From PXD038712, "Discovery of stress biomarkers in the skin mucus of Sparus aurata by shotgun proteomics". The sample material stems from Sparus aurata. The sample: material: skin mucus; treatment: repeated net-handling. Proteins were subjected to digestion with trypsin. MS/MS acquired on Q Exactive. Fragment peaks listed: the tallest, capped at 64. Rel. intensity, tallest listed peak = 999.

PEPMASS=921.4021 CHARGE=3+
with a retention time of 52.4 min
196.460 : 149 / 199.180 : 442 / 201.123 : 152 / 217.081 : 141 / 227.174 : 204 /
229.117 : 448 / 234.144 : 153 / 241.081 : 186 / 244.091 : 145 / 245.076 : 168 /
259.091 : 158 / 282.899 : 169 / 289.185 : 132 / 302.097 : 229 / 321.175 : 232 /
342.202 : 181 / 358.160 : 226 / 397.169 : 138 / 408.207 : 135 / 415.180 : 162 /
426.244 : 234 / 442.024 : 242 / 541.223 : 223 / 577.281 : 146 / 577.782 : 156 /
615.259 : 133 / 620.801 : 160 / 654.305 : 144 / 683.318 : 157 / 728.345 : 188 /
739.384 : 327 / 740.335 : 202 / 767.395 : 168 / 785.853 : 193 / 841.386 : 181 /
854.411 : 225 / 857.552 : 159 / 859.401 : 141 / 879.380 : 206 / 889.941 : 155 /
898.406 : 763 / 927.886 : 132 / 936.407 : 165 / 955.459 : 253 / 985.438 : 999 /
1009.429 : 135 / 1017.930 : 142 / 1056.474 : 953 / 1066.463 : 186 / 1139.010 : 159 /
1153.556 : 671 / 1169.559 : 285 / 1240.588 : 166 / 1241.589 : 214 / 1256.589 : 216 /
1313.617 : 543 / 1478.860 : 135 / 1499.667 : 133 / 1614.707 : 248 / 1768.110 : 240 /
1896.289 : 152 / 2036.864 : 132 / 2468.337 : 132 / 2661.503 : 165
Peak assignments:
289.19  y3
426.24  y4
739.38  y7
854.41  y8
955.46  y9
1153.56  y11
577.28  y11^2+
1240.59  y12
620.80  y12^2+
879.38  y17^2+
936.41  y18^2+
1017.93  y19^2+
229.12  b2
358.16  b3
615.26  b5
728.35  b6
927.89  y18-17^2+
1009.43  y19-17^2+
201.12  a2
415.18  internal-ESPT
577.78  y11^2+ isotope
1241.59  y12 isotope
Likeliest peptide: LDEEQLYNGESDESPTTDGQQHAAK (very strong)
Mods: none
Molecular formula: C113H172N32O49
Precursor error: -3.8 ppm
Matched intensity: 32%
Bonds covered: 13 of 24
From protein: Proteoglycan 4-like (LOC115566136, A0A671XEP0)
Position in protein: 253-277
Species: Sparus aurata
Probable second peptide in the scan: LLDGEGSLASGTGSSTSSSK/2 at m/z 920.94, with b2 227.17, y2 234.14, y3 321.18, b3 342.20, y4 408.21, y7 683.32, y8 740.34, y9 841.39, y10 898.41, y11 985.44, y12 1056.47, y13 1169.56, y14 1256.59, y15 1313.62, y18 1614.71